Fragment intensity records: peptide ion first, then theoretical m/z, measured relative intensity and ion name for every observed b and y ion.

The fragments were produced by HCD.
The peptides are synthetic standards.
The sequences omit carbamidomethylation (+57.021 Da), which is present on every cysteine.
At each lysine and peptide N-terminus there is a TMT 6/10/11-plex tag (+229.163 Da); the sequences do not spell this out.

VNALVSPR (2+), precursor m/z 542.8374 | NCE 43
514.319 : 1.000 <b(3)>; 627.403 : 0.870 <b(4)>;
443.282 : 0.390 <b(2)>; 175.119 : 0.380 <y(1)>;
272.172 : 0.380 <y(2)>; 329.239 : 0.330 <b(1)>;
726.471 : 0.260 <b(5)>; 756.436 : 0.240 <y(7)>;
359.204 : 0.180 <y(3)>; 458.272 : 0.120 <y(4)>;
813.503 : 0.120 <b(6)>; 642.393 : 0.100 <y(6)>;
571.356 : 0.090 <y(5)>

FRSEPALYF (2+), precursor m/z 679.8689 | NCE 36
459.256 : 1.000 <b(6)++>; 917.504 : 0.800 <b(6)>;
515.798 : 0.770 <b(7)++>; 1030.588 : 0.540 <b(7)>;
375.211 : 0.320 <b(4)++>; 329.150 : 0.280 <y(2)>;
423.737 : 0.260 <b(5)++>; 597.329 : 0.260 <b(8)++>;
749.414 : 0.260 <b(4)>; 166.086 : 0.180 <y(1)>;
533.340 : 0.080 <b(2)>; 846.467 : 0.070 <b(5)>;
620.372 : 0.050 <b(3)>; 1193.652 : 0.050 <b(8)>;
377.239 : 0.030 <b(1)>; 610.324 : 0.030 <y(5)>;
982.499 : 0.030 <y(8)>

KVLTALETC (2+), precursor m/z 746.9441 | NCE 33
607.400 : 1.000 <b(7)++>; 486.336 : 0.670 <b(5)++>;
542.878 : 0.590 <b(6)++>; 280.096 : 0.430 <y(2)>;
179.048 : 0.360 <y(1)>; 657.924 : 0.350 <b(8)++>;
450.818 : 0.260 <b(4)++>; 1213.792 : 0.110 <b(7)>;
971.665 : 0.100 <b(5)>; 1084.749 : 0.090 <b(6)>;
587.428 : 0.080 <b(1)>; 686.497 : 0.060 <b(2)>;
799.581 : 0.060 <b(3)>; 900.628 : 0.060 <b(4)>;
409.139 : 0.030 <y(3)>; 1314.840 : 0.020 <b(8)>;
522.223 : 0.010 <y(4)>

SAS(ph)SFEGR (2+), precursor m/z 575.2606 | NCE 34
232.140 : 1.000 <y(2)>; 175.119 : 0.450 <y(1)>;
595.283 : 0.280 <y(5)>; 317.202 : 0.120 <b(1)>;
388.239 : 0.120 <b(2)>; 508.251 : 0.110 <y(4)>;
361.183 : 0.090 <y(3)>; 918.381 : 0.060 <b(6)>;
789.338 : 0.040 <b(5)>